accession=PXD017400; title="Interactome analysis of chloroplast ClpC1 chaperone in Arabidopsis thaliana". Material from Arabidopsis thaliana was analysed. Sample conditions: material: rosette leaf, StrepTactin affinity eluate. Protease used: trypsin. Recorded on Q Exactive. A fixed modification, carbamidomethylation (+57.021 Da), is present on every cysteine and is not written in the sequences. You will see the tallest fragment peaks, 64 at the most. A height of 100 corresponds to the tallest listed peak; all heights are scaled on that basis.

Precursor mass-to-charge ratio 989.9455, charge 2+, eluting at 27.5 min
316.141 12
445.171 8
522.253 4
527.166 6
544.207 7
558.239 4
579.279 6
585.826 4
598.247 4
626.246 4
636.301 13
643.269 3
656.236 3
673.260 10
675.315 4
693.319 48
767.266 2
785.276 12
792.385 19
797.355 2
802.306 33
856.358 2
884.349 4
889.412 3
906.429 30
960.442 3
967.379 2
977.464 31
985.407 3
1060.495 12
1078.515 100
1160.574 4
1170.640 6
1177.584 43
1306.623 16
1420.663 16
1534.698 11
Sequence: (+27.99)-MVGENNEVTANVGGGSSSNK [more likely than not]
Observed mass: 1977.876 Da
Assigned peaks:
mz,ion
445.171,b4
522.253,y5
579.279,y6
636.301,y7
656.236,b6-NH3
673.260,b6
675.315,y8-H2O
693.319,y8
785.276,b7-NH3
792.385,y9
802.306,b7
884.349,b8-NH3
889.412,y10-NH3
906.429,y10
960.442,y11-NH3
977.464,y11
985.407,b9-NH3
1060.495,y12-H2O
1078.515,y12
1177.584,y13
1306.623,y14
1420.663,y15
1534.698,y16